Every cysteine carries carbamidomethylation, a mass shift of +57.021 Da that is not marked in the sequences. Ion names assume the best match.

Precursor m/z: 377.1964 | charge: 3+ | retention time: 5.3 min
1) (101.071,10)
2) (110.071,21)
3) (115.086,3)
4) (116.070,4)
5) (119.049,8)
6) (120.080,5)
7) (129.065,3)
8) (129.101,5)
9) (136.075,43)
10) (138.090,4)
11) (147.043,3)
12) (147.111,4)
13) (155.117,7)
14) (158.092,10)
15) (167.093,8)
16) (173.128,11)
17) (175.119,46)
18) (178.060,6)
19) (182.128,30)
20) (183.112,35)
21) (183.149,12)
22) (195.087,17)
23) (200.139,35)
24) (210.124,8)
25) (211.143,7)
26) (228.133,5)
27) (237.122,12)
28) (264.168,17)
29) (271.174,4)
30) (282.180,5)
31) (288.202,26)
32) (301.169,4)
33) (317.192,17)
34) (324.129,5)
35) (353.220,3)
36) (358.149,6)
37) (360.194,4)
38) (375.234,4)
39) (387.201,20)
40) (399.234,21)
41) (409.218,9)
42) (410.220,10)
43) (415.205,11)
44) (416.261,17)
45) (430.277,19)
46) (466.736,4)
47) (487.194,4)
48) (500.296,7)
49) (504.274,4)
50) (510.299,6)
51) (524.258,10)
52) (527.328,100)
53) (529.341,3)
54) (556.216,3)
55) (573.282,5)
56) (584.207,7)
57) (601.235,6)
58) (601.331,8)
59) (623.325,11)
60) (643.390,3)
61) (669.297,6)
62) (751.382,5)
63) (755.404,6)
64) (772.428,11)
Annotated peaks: {"y1 +R": 175.119, "y2 +L": 288.202, "y3 +Q": 416.261, "y4 +L": 529.341, "y5 +N": 643.390, "y6 +E": 772.428, "b3 +YGH": 358.149, "b4 +E": 487.194, "b5 +N": 601.235, "y1-NH3": 158.092, "y2-NH3": 271.174, "y3-NH3": 399.234, "y6-NH3": 755.404, "b5-NH3": 584.207, "int(GHE)": 324.129, "imm. Q": 101.071, "imm. H": 110.071, "imm. Y": 136.075}
Leading candidate: YGHENLQLR [99%]
Mods: none | Molecular formula: C49H76N16O15 | Calculated monoisotopic mass: 1128.5676 Da | Mass error: -0.2 ppm | Explained intensity: 32% | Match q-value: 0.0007 | Measured neutral mass: 1128.567 Da

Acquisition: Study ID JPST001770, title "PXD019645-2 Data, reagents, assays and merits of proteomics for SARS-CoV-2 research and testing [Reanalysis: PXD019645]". The peptides result from digestion with trypsin. Acquisition instrument: Orbitrap Fusion Lumos.